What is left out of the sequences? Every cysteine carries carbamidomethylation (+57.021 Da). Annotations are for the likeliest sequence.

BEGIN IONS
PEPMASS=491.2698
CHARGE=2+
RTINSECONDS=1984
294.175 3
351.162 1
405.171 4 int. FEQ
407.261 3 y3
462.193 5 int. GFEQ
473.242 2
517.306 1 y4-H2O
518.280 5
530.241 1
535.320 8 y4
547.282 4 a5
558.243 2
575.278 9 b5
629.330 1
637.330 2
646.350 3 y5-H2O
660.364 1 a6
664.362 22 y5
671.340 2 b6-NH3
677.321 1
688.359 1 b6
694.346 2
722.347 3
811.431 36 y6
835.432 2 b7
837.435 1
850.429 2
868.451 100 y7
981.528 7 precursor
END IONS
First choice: LGFEQIFK (very high)
Chemical formula: C48H72N10O12 | Calculated mass: 980.5331 Da | Matched intensity: 89% | Backbone bonds with an ion: 7 of 7 | From protein: Glutamate dehydrogenase (PDIGIT_LOCUS11818, A0A9W4UM32) | Position in protein: 94-101 | Species: Periconia digitata | Observed mass: 980.525 Da | Specificity: one end was not made by the enzyme | Residues whose order the peaks leave open: none

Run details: Sample origin: Periconia digitata. Proteins were cut into peptides with trypsin. Tandem mass spectra were obtained on timsTOF Pro.